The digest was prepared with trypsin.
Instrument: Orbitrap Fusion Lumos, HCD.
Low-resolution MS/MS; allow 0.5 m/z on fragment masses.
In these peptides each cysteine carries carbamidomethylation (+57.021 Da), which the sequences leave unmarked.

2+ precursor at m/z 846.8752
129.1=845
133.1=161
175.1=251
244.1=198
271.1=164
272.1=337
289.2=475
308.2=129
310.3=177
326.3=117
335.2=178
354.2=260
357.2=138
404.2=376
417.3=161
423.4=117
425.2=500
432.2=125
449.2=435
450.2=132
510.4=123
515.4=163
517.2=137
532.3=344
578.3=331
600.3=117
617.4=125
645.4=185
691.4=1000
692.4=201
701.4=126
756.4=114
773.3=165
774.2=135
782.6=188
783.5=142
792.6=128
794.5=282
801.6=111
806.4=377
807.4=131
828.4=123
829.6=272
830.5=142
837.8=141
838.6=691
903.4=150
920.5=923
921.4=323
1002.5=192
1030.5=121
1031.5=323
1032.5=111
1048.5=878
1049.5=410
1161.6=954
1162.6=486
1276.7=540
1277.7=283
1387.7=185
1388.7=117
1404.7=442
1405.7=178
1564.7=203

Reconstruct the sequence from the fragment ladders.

Neutral precursor mass: 1691.736 Da, from m/z 846.8752 at charge 2+.

The y ions, taken from the C-terminus, build up from water plus a proton (19.018):
y1 175.1: +156.1 = R
y2 335.2: +160.1 = C(+57.02)
y3 449.2: +114.0 = N
y4 578.3: +129.1 = E
y5 691.4: +113.1 = L/I
y6 806.4: +115.0 = D
y7 920.5: +114.1 = N
y8 1048.5: +128.0 = K/Q
y9 1161.6: +113.1 = L/I
y10 1276.7: +115.1 = D
y11 1404.7: +128.0 = K/Q
y12 1564.7: +160.0 = C(+57.02)
Delta mass, final y ion to intact peptide (MH+): 128.0 = K/Q

For the b series, read from the N-terminus and start from a proton (1.007):
b2 289.2: +288.2 = possibly C(+57.02) + K/Q (order not shown)
b3 417.3: +128.1 = K/Q
b4 532.3: +115.0 = D
b5 645.4: +113.1 = L/I
b6 773.3: +127.9 = K/Q
b8 1002.5: +229.2 = possibly D + N, or K/Q + T (order not shown)

The spectrum matches KCQDLQNDLENCR, whose calculated mass is 1691.736 Da. Telling L from I or K from Q takes more than these masses.

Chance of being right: 99%
Ion assignments: y1 = 175.1; b2-H2O = 271.1; b2-NH3 = 272.1; b2 = 289.2; y2 = 335.2; b3 = 417.3; y3-NH3 = 432.2; y3 = 449.2; y3 13C = 450.2; b4-NH3 = 515.4; b4 = 532.3; y4 = 578.3; a5 = 617.4; b5 = 645.4; y5 = 691.4; y5 13C = 692.4; b6-NH3 = 756.4; b6 = 773.3; y6 = 806.4; y6 13C = 807.4; parent-H2O²⁺ = 837.8; y7-NH3 = 903.4; y7 = 920.5; y7 13C = 921.4; b8 = 1002.5; y8-H2O = 1030.5; y8-NH3 = 1031.5; y8-NH3 13C = 1032.5; y8 = 1048.5; y8 13C = 1049.5; y9 = 1161.6; y9 13C = 1162.6; y10 = 1276.7; y10 13C = 1277.7; y11-NH3 = 1387.7; y11-NH3 13C = 1388.7; y11 = 1404.7; y11 13C = 1405.7; y12 = 1564.7